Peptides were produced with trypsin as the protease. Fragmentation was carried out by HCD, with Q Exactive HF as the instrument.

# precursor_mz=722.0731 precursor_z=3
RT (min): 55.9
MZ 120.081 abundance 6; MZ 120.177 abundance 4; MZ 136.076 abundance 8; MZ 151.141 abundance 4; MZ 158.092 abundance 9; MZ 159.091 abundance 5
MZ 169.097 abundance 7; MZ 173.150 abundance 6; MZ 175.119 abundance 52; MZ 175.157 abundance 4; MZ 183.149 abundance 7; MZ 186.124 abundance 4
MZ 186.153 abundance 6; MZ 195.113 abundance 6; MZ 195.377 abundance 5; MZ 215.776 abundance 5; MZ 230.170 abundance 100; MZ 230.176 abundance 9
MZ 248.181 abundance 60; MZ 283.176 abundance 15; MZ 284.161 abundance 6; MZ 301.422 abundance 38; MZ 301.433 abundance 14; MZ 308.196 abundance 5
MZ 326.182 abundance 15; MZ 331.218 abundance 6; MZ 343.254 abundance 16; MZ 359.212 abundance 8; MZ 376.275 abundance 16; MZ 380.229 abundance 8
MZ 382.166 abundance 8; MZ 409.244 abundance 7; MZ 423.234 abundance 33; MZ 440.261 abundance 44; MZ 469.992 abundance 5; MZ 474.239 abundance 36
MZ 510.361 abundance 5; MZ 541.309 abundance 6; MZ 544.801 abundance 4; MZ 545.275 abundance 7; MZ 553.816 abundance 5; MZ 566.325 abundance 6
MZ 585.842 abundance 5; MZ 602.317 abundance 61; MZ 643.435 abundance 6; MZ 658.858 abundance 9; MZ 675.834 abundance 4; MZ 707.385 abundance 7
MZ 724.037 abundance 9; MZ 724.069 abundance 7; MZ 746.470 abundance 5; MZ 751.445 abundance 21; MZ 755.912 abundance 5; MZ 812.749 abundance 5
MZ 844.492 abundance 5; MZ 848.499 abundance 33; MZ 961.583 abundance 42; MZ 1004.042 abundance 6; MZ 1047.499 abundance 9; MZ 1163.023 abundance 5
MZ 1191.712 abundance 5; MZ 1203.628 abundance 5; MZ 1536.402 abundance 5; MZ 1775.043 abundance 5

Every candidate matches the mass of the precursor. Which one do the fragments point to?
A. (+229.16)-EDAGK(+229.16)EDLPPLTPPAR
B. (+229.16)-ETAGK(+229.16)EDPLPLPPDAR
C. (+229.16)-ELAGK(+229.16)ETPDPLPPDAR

The peptide is (+229.16)-EDAGK(+229.16)EDLPPLTPPAR (A). Totals of matched b and y ions: 15 for A, 2 for B and 2 for C.

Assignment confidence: almost certain
Peak assignments:
175.119	y_1
440.261	y_4
541.309	y_5
751.445	y_7
848.499	y_8
961.583	y_9
359.212	b_1
474.239	b_2
545.275	b_3
544.801	b_6²⁺
1203.628	b_7
602.317	b_7²⁺
658.858	b_8²⁺
707.385	b_9²⁺
755.912	b_10²⁺
158.092	y_1-NH3
326.182	y_3-NH3
423.234	y_4-NH3
331.218	a_1
169.097	internal-PA
195.113	internal-PP
308.196	internal-LPP
409.244	internal-PPLT
230.170	tag ion